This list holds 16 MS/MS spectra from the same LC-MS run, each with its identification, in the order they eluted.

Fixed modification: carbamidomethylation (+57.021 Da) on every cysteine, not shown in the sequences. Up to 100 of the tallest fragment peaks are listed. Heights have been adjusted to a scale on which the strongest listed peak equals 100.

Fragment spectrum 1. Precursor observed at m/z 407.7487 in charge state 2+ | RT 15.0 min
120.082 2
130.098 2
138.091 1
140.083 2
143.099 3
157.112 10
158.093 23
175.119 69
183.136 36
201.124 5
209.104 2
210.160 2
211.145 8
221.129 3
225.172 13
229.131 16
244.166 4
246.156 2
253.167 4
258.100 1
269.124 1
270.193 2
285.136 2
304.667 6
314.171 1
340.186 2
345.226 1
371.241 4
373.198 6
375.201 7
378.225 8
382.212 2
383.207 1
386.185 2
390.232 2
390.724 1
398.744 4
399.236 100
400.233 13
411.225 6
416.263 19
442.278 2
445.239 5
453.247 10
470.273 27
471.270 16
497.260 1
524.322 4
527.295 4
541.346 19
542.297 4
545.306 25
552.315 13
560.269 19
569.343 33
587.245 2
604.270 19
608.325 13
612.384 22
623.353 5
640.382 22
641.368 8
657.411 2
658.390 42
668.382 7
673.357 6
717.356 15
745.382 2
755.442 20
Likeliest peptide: RLEAVAR
Estimated probability: 99%
Competing matches: nothing close
Theoretical neutral mass: 813.4821 Da; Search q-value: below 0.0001; Protein: Arginine--tRNA ligase (argS, Q57DN0); Residues: 366-372
Annotation:
158.093: y1-NH3
175.119: y1
229.131: y2-NH3
246.156: y2
253.167: b2-NH3
270.193: b2
314.171: internal-LEA
345.226: y3
371.241: a3
382.212: b3-NH3
398.744: parent-H2O²⁺
399.236: b3
416.263: y4
442.278: a4
453.247: b4-NH3
470.273: b4
527.295: y5-H2O
541.346: a5
545.306: y5
552.315: b5-NH3
569.343: b5
612.384: a6
623.353: b6-NH3
640.382: b6
641.368: y6-NH3
658.390: y6

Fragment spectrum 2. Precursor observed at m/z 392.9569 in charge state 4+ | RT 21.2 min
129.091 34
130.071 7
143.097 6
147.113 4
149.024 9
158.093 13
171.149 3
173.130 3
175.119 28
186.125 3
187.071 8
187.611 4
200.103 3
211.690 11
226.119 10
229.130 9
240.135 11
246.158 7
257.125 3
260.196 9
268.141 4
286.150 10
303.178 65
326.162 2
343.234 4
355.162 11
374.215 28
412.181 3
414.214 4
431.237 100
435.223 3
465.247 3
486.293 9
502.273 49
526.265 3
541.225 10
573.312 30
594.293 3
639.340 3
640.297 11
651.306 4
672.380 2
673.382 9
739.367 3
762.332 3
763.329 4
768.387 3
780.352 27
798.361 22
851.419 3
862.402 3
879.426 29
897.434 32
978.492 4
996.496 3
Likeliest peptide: EKPQEGEVVAAGAGAR
Estimated probability: 99%
Competing matches: nothing close
Theoretical neutral mass: 1567.7954 Da; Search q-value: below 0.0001; Protein: Co-chaperonin GroES (groES, P0CB34); Residues: 36-51
Annotation:
158.093: y1-NH3
175.119: y1
187.071: internal-EG
187.611: y4²⁺
200.103: internal-AAG
226.119: internal-PQ
229.130: y2-NH3
240.135: b2-H2O
246.158: y2
257.125: internal-AGAG
286.150: y3-NH3
303.178: y3
326.162: b6-H2O²⁺
355.162: internal-PQE
374.215: y4
412.181: internal-PQEG
414.214: y5-NH3
431.237: y5
465.247: b4-H2O
502.273: y6
541.225: internal-PQEGE
573.312: y7
594.293: b5-H2O
640.297: internal-PQEGEV
651.306: b6-H2O
672.380: y8
780.352: b7-H2O
798.361: b7
879.426: b8-H2O
897.434: b8
978.492: b9-H2O
996.496: b9

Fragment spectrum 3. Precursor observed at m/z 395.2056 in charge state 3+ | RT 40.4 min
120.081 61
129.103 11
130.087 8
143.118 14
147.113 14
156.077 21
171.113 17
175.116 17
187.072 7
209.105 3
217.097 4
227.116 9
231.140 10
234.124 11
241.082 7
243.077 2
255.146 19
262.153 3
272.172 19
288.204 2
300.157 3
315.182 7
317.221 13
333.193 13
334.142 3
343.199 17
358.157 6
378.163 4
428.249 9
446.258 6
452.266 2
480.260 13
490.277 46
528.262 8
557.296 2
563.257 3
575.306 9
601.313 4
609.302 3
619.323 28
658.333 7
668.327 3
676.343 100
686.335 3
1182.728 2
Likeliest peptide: KGFFEEEGIK
Estimated probability: 99%
Competing matches: nothing close
Theoretical neutral mass: 1182.5921 Da; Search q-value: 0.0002; Protein: Hypothetical ABC transporter, periplasmic binding protein (BruAb2_0896, Q577A1); Residues: 61-70
Annotation:
120.081: imm F
129.103: y1-H2O
130.087: y1-NH3
147.113: y1
300.157: internal-EGI
315.182: b3-H2O
317.221: y3
333.193: b3
428.249: y4-H2O
446.258: y4
452.266: a4
480.260: b4
528.262: y9²⁺
557.296: y5-H2O
575.306: y5
609.302: b5
686.335: y6-H2O

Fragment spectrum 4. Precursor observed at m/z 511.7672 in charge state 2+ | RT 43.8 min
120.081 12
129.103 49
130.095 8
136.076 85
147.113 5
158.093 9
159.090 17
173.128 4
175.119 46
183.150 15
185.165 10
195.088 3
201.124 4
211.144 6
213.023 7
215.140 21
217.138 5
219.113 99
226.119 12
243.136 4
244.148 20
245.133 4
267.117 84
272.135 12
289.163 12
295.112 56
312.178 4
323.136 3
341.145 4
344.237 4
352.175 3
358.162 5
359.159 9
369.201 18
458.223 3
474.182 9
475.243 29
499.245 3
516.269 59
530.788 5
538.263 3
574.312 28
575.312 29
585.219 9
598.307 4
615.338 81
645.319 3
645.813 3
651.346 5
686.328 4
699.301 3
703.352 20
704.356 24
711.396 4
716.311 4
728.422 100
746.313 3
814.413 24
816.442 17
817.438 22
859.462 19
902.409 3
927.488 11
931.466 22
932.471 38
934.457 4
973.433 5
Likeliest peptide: YMIVFGHR
Estimated probability: 99%
Competing matches: nothing close
Theoretical neutral mass: 1021.5168 Da; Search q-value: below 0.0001; Protein: RepB, replication protein RepB (BruAb2_1139, Q576C6); Residues: 110-117
Annotation:
120.081: imm F
136.076: imm Y
158.093: y1-NH3
175.119: y1
195.088: internal-GH
217.138: internal-MI-CO
245.133: internal-MI
267.117: a2
295.112: b2
312.178: y2
352.175: y3-NH3
369.201: y3
499.245: y4-NH3
516.269: y4
598.307: y5-NH3
615.338: y5
711.396: y6-NH3
728.422: y6
859.462: y7
Probably mixed in: IEDDKDLEVWNR, 3+, precursor 511.25. Ions: b2 243.136, y2 289.163, b3 358.162, y3 475.243, y4 574.312, y5 703.352, b6 716.311, y6 816.442, y7 931.466

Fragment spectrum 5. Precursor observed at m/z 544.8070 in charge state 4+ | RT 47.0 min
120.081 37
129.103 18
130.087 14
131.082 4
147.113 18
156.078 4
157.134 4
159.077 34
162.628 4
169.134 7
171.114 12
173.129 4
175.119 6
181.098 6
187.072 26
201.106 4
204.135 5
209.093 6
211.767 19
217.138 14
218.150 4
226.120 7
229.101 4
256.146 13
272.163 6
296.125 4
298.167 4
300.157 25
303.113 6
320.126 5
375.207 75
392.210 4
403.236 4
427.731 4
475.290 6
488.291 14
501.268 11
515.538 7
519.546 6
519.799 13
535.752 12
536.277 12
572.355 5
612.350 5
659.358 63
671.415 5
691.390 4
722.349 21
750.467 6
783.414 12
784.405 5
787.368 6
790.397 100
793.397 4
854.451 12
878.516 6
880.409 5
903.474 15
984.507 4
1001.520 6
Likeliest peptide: TPQVNRPLVAVFAGNHGVTAK
Estimated probability: 90%
Competing matches: nothing close
Theoretical neutral mass: 2175.1913 Da; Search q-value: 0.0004; Protein: Nicotinate-nucleotide--dimethylbenzimidazole phosphoribosyltransferase (cobT, Q57DN9); Residues: 61-81
Annotation:
120.081: imm F
129.103: y1-H2O
130.087: y1-NH3
147.113: y1
171.114: a2
181.098: b2-H2O
218.150: y2
272.163: internal-VTA
298.167: y6-NH3²⁺
392.210: y8²⁺
427.731: y9²⁺
475.290: y5
501.268: y10²⁺
519.546: y20⁴⁺
519.799: y20⁴⁺ isotope
612.350: y6
783.414: y8
854.451: y9
1001.520: y10
Probably mixed in: DAIMGNIPMK, 2+, precursor 545.28. Ions: b2 187.072, b3 300.157, y3 375.207, y4 488.291, y6 659.358, y7 790.397

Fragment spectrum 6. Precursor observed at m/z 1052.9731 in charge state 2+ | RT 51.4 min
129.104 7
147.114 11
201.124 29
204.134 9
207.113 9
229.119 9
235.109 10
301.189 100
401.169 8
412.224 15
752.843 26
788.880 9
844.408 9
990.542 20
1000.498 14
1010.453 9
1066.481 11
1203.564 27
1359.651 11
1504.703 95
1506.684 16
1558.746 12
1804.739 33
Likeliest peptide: DLGDEAPEYDRPWMEPGK
Estimated probability: 90%
Competing matches: nothing close
Theoretical neutral mass: 2103.9208 Da; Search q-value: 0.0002; Protein: Phosphoribosylformylglycinamidine synthase subunit PurL (purL, Q57DR8); Residues: 369-386
Annotation:
129.104: y1-H2O
147.114: y1
201.124: a2
204.134: y2
229.119: b2
301.189: y3
401.169: b4
412.224: y4-H2O
752.843: y12²⁺
844.408: y7
1000.498: y8
1504.703: y12
1804.739: b15

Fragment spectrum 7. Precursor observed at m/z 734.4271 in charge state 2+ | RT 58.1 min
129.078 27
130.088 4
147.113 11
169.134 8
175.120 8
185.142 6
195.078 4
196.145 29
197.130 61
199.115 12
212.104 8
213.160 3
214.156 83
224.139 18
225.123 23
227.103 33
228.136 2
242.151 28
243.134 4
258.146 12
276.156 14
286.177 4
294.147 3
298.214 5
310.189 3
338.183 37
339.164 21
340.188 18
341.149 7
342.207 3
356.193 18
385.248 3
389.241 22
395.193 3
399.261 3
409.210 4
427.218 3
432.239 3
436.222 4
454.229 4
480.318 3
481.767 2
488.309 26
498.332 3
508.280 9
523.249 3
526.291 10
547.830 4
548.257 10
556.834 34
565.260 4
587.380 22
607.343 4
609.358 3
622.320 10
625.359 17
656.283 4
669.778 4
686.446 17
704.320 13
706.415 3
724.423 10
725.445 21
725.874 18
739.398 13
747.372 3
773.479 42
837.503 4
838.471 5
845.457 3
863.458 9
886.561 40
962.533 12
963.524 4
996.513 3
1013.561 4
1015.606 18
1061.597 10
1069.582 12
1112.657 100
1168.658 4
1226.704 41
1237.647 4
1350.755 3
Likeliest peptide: QINPELSVVVLEK
Estimated probability: 99%
Competing matches: nothing close
Theoretical neutral mass: 1466.8344 Da; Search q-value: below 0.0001; Protein: Electron transfer flavoprotein-ubiquinone oxidoreductase (BruAb1_0640, Q57EB9); Residues: 35-47
Annotation:
130.088: y1-NH3
147.113: y1
212.104: internal-NP
213.160: internal-VL
214.156: a2
224.139: b2-H2O
225.123: b2-NH3
227.103: internal-PE
228.136: internal-IN
242.151: b2
243.134: internal-EL
258.146: y2-H2O
276.156: y2
286.177: internal-SVV
298.214: internal-VVV
338.183: b3-H2O
339.164: b3-NH3
340.188: internal-PEL
341.149: internal-NPE
356.193: b3
385.248: internal-SVVV
389.241: y3
399.261: internal-LSVV
427.218: internal-PELS
436.222: b4-NH3
454.229: internal-INPE
488.309: y4
526.291: internal-PELSV
547.830: y10-H2O²⁺
556.834: y10²⁺
565.260: b5-NH3
587.380: y5
625.359: internal-PELSVV
686.446: y6
773.479: y7
863.458: b8-H2O
886.561: y8
962.533: b9-H2O
963.524: b9-NH3
1015.606: y9
1061.597: b10-H2O
1112.657: y10
1226.704: y11

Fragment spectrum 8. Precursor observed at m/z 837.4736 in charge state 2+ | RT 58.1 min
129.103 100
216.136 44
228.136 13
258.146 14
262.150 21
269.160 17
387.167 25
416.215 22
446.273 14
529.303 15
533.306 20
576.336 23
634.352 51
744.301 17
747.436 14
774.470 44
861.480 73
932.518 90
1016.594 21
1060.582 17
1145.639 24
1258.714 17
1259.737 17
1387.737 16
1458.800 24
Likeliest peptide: SKAELEEIVVTSLQK
Estimated probability: 90%
Competing matches: nothing close
Theoretical neutral mass: 1672.9247 Da; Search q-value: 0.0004; Protein: Phosphate import ATP-binding protein PstB (pstB, Q57AC2); Residues: 138-152
Annotation:
129.103: y1-H2O
216.136: b2
258.146: y2-NH3
269.160: b3-H2O
416.215: b4
529.303: b5
576.336: y5
774.470: y7
1016.594: y9
1145.639: y10
1258.714: y11
1458.800: y13

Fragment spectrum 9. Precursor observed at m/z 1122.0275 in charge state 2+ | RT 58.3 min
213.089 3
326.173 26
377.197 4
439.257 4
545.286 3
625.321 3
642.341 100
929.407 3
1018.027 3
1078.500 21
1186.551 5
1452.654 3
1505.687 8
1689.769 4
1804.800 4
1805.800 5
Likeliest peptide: DPLIDGQGNFGSIDGDPPAAMR
Estimated probability: 90%
Competing matches: nothing close
Theoretical neutral mass: 2242.0324 Da; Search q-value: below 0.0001; Protein: DNA gyrase subunit A (gyrA, Q57D40); Residues: 104-125
Annotation:
213.089: b2
326.173: b3
377.197: y3
439.257: b4
545.286: y5
625.321: y6-NH3
642.341: y6
929.407: y9
1186.551: y12
1689.769: y17
1804.800: y18
1805.800: y18 isotope

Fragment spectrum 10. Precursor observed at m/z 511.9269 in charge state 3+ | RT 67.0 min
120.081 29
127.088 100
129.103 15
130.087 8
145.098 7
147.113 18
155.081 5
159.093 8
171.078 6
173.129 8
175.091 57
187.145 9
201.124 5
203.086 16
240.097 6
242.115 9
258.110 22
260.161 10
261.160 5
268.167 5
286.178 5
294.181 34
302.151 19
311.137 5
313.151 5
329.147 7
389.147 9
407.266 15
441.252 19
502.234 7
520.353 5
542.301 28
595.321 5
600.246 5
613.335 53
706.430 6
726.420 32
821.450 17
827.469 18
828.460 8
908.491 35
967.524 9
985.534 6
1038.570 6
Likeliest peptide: AMSSTASATLATFFK
Estimated probability: 99%
Competing matches: nothing close
Theoretical neutral mass: 1532.7545 Da; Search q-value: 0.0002; Protein: 3-oxoacyl-[acyl-carrier-protein] synthase 1 (fabB, Q57A94); Residues: 135-149
Annotation:
120.081: imm F
129.103: y1-H2O
130.087: y1-NH3
147.113: y1
175.091: a2
203.086: b2
268.167: internal-ATL-H2O
286.178: internal-ATL
294.181: y2
441.252: y3
542.301: y4
595.321: y5-H2O
613.335: y5
726.420: y6
827.469: y7
967.524: y9-H2O
985.534: y9
1038.570: y10-H2O
Probably mixed in: ISDWLFLK, 2+, precursor 511.29. Ions: b2 201.124, y3 407.266, b4 502.234, y4 520.353, y5 706.430, y7 908.491

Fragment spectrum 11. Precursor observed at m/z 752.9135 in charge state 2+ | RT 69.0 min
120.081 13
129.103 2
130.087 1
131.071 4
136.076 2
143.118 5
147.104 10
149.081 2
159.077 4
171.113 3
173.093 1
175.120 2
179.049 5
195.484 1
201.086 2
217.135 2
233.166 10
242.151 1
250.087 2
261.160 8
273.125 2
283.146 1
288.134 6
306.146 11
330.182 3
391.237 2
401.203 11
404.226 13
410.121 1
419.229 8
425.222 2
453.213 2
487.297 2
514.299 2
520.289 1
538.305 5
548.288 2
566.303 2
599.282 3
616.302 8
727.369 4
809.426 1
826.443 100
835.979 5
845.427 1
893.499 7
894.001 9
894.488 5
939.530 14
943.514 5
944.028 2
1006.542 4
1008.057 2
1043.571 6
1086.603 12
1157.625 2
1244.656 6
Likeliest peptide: LFSAFIPLPDSAAR
Estimated probability: 99%
Competing matches: nothing close
Theoretical neutral mass: 1503.8086 Da; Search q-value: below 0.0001; Protein: AsmA family protein (BruAb1_1595, Q57BR4); Residues: 360-373
Annotation:
120.081: imm F
159.077: internal-SA
175.120: y1
233.166: a2
261.160: b2
288.134: internal-FSA-H2O
306.146: internal-FSA
330.182: b3-H2O
391.237: a4
404.226: y4
419.229: b4
453.213: internal-FSAF
538.305: a5
548.288: b5-H2O
566.303: b5
599.282: y6-NH3
616.302: y6
809.426: y8-NH3
826.443: y8
939.530: y9
1086.603: y10
1157.625: y11
1244.656: y12

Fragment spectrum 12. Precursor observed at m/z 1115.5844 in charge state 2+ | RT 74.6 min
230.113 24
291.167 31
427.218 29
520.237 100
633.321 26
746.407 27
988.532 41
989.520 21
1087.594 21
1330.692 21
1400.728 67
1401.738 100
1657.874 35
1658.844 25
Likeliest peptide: QTTLESGIAQNVELLINDGSK
Estimated probability: 90%
Competing matches: nothing close
Theoretical neutral mass: 2229.1489 Da; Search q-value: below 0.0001; Protein: histidine kinase (BruAb1_1642, Q57BM2); Residues: 78-98
Annotation:
230.113: b2
291.167: y3
427.218: b4-NH3
520.237: y5
633.321: y6
746.407: y7
988.532: y9
1087.594: y10
1400.728: y13
1401.738: y13 isotope
1657.874: y16

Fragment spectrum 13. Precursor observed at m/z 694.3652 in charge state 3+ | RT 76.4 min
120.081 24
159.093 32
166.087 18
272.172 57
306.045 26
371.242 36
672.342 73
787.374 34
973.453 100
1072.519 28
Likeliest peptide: QALAVIGAGDIVWDWDVPR
Estimated probability: 90%
Competing matches: nothing close
Theoretical neutral mass: 2080.0742 Da; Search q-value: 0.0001; Protein: Sensory box/GGDEF domain/EAL domain protein (BruAb1_0503, Q57EP0); Residues: 408-426
Annotation:
159.093: imm W
272.172: y2
371.242: y3
672.342: y5
787.374: y6
973.453: y7
1072.519: y8

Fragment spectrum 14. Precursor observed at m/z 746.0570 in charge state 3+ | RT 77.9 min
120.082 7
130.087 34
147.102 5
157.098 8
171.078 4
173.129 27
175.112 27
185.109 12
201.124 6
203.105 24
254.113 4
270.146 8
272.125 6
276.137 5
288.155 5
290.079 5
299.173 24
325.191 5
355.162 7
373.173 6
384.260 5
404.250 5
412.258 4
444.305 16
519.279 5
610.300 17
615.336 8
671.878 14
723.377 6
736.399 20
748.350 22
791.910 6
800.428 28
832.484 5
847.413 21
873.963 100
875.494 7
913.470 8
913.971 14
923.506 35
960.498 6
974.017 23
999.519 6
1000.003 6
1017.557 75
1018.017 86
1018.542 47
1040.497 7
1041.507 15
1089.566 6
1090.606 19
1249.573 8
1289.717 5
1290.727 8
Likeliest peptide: TTSTVFQELAQTIQEDIRR
Estimated probability: 99%
Competing matches: nothing close
Theoretical neutral mass: 2235.1495 Da; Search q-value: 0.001; Protein: 4-hydroxy-3-methylbut-2-en-1-yl diphosphate synthase (flavodoxin) (ispG, Q57BA5); Residues: 313-331
Annotation:
120.082: imm F
203.105: b2
270.146: internal-STV-H2O
272.125: b3-H2O
288.155: internal-STV
373.173: b4-H2O
444.305: y3
615.336: y10²⁺
671.878: y11²⁺
736.399: y12²⁺
748.350: b7-NH3
791.910: y13-NH3²⁺
800.428: y13²⁺
873.963: y14²⁺
923.506: y15²⁺
974.017: y16²⁺

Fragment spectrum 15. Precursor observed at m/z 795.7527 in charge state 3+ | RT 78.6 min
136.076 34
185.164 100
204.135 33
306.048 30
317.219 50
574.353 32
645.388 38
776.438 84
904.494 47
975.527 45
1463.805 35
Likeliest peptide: LVEAYYALGLTSEAQMAASVLGK
Estimated probability: 90%
Competing matches: nothing close
Theoretical neutral mass: 2384.2297 Da; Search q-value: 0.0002; Protein: Outer membrane protein assembly factor BamD (comL, Q57C87); Residues: 223-245
Annotation:
136.076: imm Y
185.164: a2
204.135: y2
317.219: y3
574.353: y6
645.388: y7
776.438: y8
904.494: y9
975.527: y10

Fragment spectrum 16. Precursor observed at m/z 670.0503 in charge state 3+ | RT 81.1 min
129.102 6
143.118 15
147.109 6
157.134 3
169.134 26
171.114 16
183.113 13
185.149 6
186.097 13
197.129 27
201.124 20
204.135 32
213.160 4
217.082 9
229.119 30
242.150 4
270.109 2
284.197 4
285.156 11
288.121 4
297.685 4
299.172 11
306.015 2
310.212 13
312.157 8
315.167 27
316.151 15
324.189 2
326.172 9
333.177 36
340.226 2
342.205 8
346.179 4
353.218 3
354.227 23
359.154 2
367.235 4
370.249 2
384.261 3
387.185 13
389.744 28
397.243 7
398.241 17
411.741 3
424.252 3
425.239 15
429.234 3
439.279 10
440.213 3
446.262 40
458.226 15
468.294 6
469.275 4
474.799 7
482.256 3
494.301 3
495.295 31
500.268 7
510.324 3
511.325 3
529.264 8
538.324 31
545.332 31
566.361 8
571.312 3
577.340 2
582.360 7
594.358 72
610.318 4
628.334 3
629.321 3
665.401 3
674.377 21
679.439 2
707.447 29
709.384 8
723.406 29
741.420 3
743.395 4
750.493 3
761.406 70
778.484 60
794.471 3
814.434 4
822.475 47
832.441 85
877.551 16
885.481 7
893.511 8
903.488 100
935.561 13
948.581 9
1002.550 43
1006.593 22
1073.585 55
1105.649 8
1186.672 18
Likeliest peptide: LDPVLGQVIAVAASEVIEGK
Estimated probability: 99%
Competing matches: nothing close
Theoretical neutral mass: 2007.1252 Da; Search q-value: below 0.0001; Protein: Fumarate hydratase class II (fumC, Q579Q3); Residues: 65-84
Annotation:
129.102: y1-H2O
143.118: internal-LG-CO
169.134: internal-PV-CO
171.114: internal-LG
197.129: internal-PV
201.124: a2
204.135: y2
213.160: internal-VL
217.082: internal-SE
229.119: b2
242.150: internal-AVA
270.109: internal-ASE-H2O
284.197: internal-VIA
285.156: internal-GQV
288.121: internal-ASE
299.172: internal-LGQ
310.212: internal-PVL
312.157: internal-DPV
315.167: y3-H2O
316.151: y3-NH3
326.172: b3
333.177: y3
342.205: internal-EVI
359.154: internal-AASE
367.235: internal-PVLG
397.243: a4
398.241: internal-VLGQ
425.239: b4
429.234: y4-NH3
446.262: y4
495.295: internal-PVLGQ
538.324: b5
545.332: y5
577.340: b6-H2O
594.358: internal-PVLGQV
674.377: y6
723.406: b7
743.395: y7-H2O
761.406: y7
814.434: y8-H2O
822.475: b8
832.441: y8
903.488: y9
935.561: b9
1002.550: y10
1006.593: b10
1073.585: y11
1186.672: y12

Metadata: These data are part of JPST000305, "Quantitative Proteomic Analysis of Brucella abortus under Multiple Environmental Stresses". The specimen is from Brucella abortus. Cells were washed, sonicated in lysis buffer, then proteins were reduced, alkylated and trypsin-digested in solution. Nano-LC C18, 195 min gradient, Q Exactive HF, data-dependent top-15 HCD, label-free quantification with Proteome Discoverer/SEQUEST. Recorded for this sample: strain: 104-M; material: cells. The peptides result from digestion with trypsin.